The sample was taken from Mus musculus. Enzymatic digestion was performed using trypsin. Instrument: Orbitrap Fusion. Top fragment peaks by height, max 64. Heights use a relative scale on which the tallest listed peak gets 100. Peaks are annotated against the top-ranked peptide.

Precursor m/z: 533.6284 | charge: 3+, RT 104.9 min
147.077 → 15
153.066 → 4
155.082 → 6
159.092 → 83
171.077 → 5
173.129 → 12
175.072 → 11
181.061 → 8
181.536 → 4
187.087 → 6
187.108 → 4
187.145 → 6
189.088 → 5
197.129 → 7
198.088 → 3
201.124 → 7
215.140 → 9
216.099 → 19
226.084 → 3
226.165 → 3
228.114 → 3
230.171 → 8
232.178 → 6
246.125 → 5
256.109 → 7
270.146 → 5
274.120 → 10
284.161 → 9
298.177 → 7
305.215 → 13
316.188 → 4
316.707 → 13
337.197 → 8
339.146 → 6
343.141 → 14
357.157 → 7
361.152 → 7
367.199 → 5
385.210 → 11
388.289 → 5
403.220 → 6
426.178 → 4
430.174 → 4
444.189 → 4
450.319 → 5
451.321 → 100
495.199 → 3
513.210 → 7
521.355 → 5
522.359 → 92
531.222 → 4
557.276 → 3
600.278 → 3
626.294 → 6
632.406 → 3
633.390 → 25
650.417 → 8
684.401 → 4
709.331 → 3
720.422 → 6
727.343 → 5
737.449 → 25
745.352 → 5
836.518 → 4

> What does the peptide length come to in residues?
12 residues.

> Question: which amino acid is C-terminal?
Lysine, symbol K.

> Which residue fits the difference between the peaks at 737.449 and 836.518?
A gap of 99.069 fits valine (V), residue mass 99.068.

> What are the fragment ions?
451.321 y1+ +K[TMTpro], 226.165 y1++, 522.359 y2+ +A, 650.417 y3+ +Q, 737.449 y4+ +S, 836.518 y5+ +V, 175.072 b2+ +SS, 361.152 b3+ +W, 632.406 y3-H2O+, 633.390 y3-NH3+, 720.422 y4-NH3+, 343.141 b3-H2O+, 430.174 b4-H2O+, 531.222 b5-H2O+, 745.352 b7-H2O+, 147.077 a2+, 171.077 int. ST-H2O, 173.129 int. TV-CO, 187.108 int. VS, 187.145 int. TL-CO, 189.088 int. ST, 197.129 int. TL-H2O, 198.088 int. SQ-H2O, 201.124 int. TV, 215.140 int. TL, 216.099 int. SQ, 246.125 int. SW-CO, 256.109 int. SW-H2O, 274.120 int. SW, 298.177 int. TLT-H2O, 316.188 int. TLT, 403.220 int. STLT, 159.092 imm(W), 305.215 tag ion

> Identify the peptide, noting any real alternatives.
#1 SSWSTLTVSQAK[TMTpro], probability 99%

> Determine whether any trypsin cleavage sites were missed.
No missed cleavages.

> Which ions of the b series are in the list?
b2 and b3.